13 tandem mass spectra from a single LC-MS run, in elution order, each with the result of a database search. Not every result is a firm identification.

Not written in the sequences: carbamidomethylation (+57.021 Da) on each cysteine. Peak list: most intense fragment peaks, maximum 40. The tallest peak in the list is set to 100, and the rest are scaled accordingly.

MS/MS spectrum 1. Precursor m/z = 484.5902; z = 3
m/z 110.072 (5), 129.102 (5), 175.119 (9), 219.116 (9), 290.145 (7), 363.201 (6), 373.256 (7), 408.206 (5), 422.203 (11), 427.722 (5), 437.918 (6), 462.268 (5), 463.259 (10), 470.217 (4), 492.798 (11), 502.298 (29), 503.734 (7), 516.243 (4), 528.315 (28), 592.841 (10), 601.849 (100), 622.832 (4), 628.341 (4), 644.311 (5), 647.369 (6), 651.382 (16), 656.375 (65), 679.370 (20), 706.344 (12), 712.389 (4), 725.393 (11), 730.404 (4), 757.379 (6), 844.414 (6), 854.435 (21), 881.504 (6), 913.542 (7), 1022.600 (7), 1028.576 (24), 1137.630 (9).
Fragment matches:
immonium H	110.072
y1-18	129.102
b7^2	422.203
b4	470.217
b8^2	503.734
b11-18^2	644.311
b6	706.344
Putative peptide: HANFHVHYVISK [highly likely]
Formula: C68H98N20O16
Explained intensity: 9%
Order taken from the database: H1-F4, H5-V6, V9-K12

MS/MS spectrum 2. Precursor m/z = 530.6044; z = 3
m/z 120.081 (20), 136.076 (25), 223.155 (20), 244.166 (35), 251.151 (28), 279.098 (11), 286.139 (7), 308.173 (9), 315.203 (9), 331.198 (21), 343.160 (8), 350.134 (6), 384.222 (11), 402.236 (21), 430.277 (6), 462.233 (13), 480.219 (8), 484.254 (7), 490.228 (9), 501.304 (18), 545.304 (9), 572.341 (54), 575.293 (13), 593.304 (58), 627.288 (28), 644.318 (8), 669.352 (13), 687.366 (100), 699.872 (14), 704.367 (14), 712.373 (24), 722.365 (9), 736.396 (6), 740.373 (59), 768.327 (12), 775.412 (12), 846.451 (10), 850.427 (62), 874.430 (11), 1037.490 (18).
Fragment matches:
immonium F	120.081
immonium Y	136.076
a2	223.155
y2	244.166
b2	251.151
internal-YD	279.098
internal-PST	286.139
y3	331.198
internal-PSTG	343.160
internal-YDA	350.134
y4-18	384.222
y4	402.236
internal-PSTGF	490.228
y5	501.304
y6	572.341
b6-18	575.293
b6	593.304
y7-18	669.352
y7	687.366
a7	712.373
b7-18	722.365
b7	740.373
y8	850.427
y10-17	1037.490
Putative peptide: HIPSTGFYDAVASPK [almost certain]
Formula: C73H108N18O22
Explained intensity: 79%
Order taken from the database: H1-I2, P3-G6, P14-K15

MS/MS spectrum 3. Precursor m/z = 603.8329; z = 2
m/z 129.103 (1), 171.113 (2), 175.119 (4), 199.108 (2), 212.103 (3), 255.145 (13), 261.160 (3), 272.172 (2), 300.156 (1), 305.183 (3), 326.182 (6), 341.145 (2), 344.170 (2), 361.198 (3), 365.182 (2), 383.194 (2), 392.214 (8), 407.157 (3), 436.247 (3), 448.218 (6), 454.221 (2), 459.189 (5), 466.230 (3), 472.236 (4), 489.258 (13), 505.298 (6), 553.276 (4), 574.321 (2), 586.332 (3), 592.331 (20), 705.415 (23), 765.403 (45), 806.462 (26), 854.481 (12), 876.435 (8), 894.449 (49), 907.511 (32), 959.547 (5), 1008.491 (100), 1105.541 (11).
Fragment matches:
y1-18	129.103
b3	300.156
y3	305.183
b4-18	383.194
y4	392.214
y5	505.298
y6-18	574.321
y6	592.331
y7	705.415
y8	806.462
y9	907.511
Putative peptide: EGLTTLSLSGTK [almost certain]
Formula: C51H91N13O20
Explained intensity: 28%
Order taken from the database: E1-L3, G10-K12

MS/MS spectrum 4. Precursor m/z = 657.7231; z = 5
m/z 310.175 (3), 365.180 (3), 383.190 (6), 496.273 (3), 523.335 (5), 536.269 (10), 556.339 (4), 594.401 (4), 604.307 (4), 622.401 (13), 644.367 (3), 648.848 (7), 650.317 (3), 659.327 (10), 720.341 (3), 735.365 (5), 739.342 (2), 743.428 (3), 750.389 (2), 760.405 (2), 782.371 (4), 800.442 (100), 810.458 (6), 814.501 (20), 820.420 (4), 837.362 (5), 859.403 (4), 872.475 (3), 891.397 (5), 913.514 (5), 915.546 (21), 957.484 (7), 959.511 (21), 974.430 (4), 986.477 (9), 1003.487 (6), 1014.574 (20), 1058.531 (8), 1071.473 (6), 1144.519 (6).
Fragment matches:
y2	310.175
b5	523.335
y4	536.269
b6	622.401
b8	810.458
y7	837.362
b9	957.484
y8	974.430
y18^2	986.477
y10	1144.519
Putative peptide: VRPIGVMGM(ox)LDQGEGDDKLIAVHADDPEYK [more likely than not] or VRPIGVM(ox)GMLDQGEGDDKLIAVHADDPEYK [less likely]
The fragments leave the site open.

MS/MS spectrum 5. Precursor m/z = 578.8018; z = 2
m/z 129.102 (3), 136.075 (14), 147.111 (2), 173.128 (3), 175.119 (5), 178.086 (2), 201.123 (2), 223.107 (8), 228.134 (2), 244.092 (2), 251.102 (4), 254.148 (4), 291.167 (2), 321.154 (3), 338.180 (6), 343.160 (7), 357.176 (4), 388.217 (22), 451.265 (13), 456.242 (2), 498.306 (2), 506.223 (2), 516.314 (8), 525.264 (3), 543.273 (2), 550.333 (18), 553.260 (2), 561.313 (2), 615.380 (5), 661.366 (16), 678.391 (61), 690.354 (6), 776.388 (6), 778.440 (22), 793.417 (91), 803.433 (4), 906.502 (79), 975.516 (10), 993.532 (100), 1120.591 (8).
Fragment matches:
immonium Y	136.075
internal-SL-28	173.128
y1	175.119
internal-SL	201.123
a2	223.107
internal-QV	228.134
internal-DQ	244.092
b2	251.102
y2-17	321.154
y2	338.180
internal-DQV	343.160
internal-LDQ	357.176
y3	451.265
internal-LDQV	456.242
y4	550.333
y5-17	661.366
y5	678.391
y6-17	776.388
y6	793.417
y7	906.502
y8-18	975.516
y8	993.532
Putative peptide: YSLDQVIYR [almost certain]
Formula: C53H81N13O16
Explained intensity: 82%
Order taken from the database: none

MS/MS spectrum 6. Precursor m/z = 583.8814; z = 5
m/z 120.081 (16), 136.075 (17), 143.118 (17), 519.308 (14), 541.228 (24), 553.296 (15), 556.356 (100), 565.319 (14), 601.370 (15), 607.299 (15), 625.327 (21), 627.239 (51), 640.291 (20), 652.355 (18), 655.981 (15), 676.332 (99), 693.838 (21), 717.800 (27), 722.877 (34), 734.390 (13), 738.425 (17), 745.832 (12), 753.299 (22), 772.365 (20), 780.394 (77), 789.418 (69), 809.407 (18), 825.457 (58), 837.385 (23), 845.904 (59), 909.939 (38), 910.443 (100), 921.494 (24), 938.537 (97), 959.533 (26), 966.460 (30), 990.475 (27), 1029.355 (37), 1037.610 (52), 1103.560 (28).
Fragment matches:
immonium F	120.081
immonium Y	136.075
y5	553.296
y6	652.355
y19^3	655.981
y14^2	722.877
y15^2	780.394
y16-17^2	837.385
y16^2	845.904
y18^2	909.939
y9	959.533
Putative peptide: YITEDQSLFGAMDGHGPHGHLVSGYVK [highly likely]
Formula: C130H191N35O40S
Explained intensity: 24%
Order taken from the database: Y1-L8, G10-A11, G14-H18, G19-L21, S23-K27

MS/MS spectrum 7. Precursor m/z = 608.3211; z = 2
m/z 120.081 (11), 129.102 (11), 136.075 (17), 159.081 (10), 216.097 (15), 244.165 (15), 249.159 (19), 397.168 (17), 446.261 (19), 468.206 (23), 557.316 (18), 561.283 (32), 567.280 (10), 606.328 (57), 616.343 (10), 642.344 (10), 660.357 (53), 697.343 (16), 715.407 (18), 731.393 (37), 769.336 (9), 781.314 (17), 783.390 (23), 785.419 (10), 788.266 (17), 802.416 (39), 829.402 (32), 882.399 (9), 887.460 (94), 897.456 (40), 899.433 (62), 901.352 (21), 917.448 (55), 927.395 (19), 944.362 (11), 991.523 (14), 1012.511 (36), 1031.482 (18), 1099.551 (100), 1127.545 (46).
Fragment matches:
y1-18	129.102
b3	216.097
y2	244.165
y6	616.343
y7	715.407
y9	887.460
Putative peptide: TGGLGDVMGALPK [highly likely]
Formula: C52H90N14O17S
Explained intensity: 15%
Order taken from the database: T1-G3, G5-D6, M8-L11, P12-K13

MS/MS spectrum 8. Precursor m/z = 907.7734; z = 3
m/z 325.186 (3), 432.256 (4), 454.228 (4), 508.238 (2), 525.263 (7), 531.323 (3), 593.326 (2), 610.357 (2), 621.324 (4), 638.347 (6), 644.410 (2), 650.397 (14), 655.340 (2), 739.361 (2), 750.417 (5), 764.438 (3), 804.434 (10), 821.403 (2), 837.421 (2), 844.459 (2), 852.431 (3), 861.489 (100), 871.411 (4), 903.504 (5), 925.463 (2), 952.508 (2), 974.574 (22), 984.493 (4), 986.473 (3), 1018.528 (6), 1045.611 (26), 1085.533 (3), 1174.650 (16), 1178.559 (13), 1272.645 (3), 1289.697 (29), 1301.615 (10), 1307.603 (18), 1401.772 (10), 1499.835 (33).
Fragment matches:
y4	432.256
y5	531.323
y6	644.410
y7	804.434
y8	903.504
b10	986.473
y9	1018.528
b11	1085.533
y10	1178.559
b13	1301.615
y11	1307.603
Putative peptide: LSTEPSKGGEVSEIECDVCLVSIGR [highly likely]
Formula: C112H189N31O43S2
Explained intensity: 20%
Order taken from the database: L1-E10, S12-E13, S22-R25

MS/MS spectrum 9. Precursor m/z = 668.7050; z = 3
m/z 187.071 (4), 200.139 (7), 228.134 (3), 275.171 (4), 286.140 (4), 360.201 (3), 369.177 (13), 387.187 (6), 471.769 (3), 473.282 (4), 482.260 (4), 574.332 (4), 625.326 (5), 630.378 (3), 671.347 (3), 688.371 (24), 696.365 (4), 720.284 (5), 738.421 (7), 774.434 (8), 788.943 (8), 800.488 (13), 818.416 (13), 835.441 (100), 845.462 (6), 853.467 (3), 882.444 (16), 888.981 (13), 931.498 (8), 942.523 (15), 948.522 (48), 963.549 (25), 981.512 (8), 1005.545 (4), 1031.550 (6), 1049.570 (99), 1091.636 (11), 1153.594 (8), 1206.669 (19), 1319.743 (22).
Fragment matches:
a2	200.139
b2	228.134
y3	275.171
internal-ETGV	387.187
y9-18^2	473.282
y6	630.378
y14^2	738.421
y15^2	788.943
y8	800.488
y16^2	853.467
y17^2	888.981
y9	963.549
y10	1091.636
y11	1206.669
y12	1319.743
Putative peptide: NLAETGVLDKYGIELIGAK [almost certain]
Formula: C90H150N22O29
Explained intensity: 26%
Order taken from the database: N1-L2, G6-V7, G12-I13, E14-I16, G17-K19

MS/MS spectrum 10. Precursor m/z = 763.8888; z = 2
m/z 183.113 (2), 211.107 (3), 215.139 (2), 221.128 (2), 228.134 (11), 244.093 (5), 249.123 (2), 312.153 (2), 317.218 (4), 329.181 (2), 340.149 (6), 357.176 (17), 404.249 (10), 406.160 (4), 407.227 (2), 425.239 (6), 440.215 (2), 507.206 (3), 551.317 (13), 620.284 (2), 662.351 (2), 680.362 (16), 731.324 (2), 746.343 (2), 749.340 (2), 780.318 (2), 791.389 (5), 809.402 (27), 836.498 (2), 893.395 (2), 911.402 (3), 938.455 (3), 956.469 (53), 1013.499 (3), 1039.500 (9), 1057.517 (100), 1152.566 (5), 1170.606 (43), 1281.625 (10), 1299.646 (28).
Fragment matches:
b2-17	211.107
internal-LT	215.139
internal-TF-28	221.128
b2	228.134
internal-NE	244.093
internal-TF	249.123
y3	317.218
a3	329.181
b3-17	340.149
b3	357.176
y4	404.249
internal-FEE	406.160
internal-TFEE	507.206
y5	551.317
y6-18	662.351
y6	680.362
y7-18	791.389
y7	809.402
y8-18	938.455
y8	956.469
y9-18	1039.500
y9	1057.517
y10	1170.606
y11-18	1281.625
y11	1299.646
Putative peptide: LNELTFEEFSGLK [almost certain]
Formula: C70H107N15O23
Explained intensity: 91%
Order taken from the database: L1-N2, G11-K13

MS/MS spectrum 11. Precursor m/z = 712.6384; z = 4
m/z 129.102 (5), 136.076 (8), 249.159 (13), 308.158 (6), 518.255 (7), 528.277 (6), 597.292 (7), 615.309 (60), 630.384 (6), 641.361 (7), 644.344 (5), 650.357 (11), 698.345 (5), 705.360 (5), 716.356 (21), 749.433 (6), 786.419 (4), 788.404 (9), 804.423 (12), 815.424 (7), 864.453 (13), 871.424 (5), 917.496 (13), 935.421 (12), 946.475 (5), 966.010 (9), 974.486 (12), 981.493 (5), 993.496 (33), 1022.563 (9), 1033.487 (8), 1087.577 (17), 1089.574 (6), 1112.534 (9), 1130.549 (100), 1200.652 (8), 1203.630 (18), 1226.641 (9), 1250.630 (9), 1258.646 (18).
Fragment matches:
y1-18	129.102
immonium Y	136.076
a2	249.159
y6^2	308.158
y5	518.255
y6-18	597.292
y6	615.309
y18^3	644.344
y7-18	698.345
b6	705.360
y7	716.356
b7-18	786.419
b7	804.423
y8	815.424
b8	917.496
y9	946.475
y18^2	966.010
y19^2	1022.563
y10	1033.487
y11-18	1112.534
y11	1130.549
b11	1250.630
y12	1258.646
Putative peptide: YLADNKVLFEGILLKPSMVTPGAENK [highly likely]
Formula: C130H211N31O38S
Explained intensity: 65%
Order taken from the database: Y1-K6, F9-G11, G22-K26
Likely co-fragmented peptide: ATDKPFQM(ox)PIEDVFSIAGR (3+), giving y6 650.357, y7 749.433, y8 864.453, b8 935.421, y9 993.496, y11 1203.630

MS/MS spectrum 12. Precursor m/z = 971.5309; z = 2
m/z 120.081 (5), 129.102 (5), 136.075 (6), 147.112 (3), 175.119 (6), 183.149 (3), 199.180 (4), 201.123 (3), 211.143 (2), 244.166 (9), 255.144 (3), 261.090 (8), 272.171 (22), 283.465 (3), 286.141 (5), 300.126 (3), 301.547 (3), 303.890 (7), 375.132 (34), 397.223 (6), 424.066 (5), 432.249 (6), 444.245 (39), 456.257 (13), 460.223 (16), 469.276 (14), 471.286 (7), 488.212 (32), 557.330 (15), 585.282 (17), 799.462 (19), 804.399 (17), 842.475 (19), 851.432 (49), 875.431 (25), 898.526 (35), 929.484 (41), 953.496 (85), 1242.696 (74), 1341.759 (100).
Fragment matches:
y1-18	129.102
y1	147.112
internal-LP-28	183.149
internal-SL	201.123
internal-LP	211.143
b2	261.090
b3	375.132
y4	444.245
a4	460.223
b4	488.212
y5	557.330
y8	929.484
y11	1242.696
y12	1341.759
Putative peptide: MENLIVSLIDEKLPAEK [almost certain]
Formula: C86H148N20O28S
Explained intensity: 49%
Order taken from the database: M1-E2, S7-I9, D10-K12, P14-E16

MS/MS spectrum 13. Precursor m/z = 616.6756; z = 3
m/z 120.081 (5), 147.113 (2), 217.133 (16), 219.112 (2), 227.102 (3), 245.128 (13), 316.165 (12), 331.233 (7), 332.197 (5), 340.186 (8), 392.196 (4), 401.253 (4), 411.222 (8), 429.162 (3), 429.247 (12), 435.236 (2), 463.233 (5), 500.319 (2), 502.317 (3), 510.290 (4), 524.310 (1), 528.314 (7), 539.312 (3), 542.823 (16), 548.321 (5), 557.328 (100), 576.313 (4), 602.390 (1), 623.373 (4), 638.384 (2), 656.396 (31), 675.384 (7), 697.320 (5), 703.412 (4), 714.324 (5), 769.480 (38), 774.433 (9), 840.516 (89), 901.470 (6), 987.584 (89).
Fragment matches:
y1	147.113
y6	703.412
y7	774.433
Putative peptide: LAVGYTLDQIANDITLK [about even]

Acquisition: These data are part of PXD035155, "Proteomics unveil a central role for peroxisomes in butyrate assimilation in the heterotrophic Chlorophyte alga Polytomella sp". Sample: Polytomella sp. SAG 198.80. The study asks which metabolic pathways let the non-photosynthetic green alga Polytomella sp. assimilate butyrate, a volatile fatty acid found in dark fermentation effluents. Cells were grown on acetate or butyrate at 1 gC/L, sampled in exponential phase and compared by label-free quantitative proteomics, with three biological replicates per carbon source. Digestion: trypsin. The spectra were recorded on Q Exactive HF.